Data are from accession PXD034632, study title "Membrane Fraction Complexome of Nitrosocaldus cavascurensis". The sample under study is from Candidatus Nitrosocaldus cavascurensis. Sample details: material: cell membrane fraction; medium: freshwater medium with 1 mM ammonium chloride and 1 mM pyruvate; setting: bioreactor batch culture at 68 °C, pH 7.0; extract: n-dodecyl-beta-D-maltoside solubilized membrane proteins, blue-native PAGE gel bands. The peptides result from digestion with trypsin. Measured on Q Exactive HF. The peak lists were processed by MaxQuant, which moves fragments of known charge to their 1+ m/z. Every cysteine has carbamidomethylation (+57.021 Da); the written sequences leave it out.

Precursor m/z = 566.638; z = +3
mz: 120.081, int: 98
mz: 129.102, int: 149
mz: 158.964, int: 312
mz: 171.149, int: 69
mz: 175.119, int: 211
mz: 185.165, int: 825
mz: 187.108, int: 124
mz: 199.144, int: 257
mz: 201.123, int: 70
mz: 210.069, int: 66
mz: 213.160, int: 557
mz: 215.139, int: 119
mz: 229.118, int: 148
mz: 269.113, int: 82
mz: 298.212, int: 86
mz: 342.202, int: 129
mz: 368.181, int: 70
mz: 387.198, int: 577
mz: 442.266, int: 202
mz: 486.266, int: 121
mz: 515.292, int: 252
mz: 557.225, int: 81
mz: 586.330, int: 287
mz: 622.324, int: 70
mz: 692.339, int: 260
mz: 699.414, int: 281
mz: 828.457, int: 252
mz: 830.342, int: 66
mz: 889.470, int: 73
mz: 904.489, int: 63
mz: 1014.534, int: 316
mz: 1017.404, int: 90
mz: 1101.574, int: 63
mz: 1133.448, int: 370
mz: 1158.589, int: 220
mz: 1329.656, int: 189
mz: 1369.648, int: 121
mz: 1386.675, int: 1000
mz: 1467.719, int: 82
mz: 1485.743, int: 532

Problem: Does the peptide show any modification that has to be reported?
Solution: No, nothing to report.

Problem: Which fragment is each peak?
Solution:
ion	m/z
y1	175.119
y3	387.198
y4	515.292
y5	586.330
y6	699.414
y7	828.457
y8	1014.534
y9	1101.574
y10	1158.589
y12	1329.656
y13	1386.675
y14	1485.743
b2	213.160
y13-NH3	1369.648
a2	185.165
ELAK internal	442.266

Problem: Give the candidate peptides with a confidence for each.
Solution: VLVGGNGSWELAKPDR (0.99)

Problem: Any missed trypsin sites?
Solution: It has none.

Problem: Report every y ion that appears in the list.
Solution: y1, y3, y4, y5, y6, y7, y8, y9, y10, y12, y13 and y14.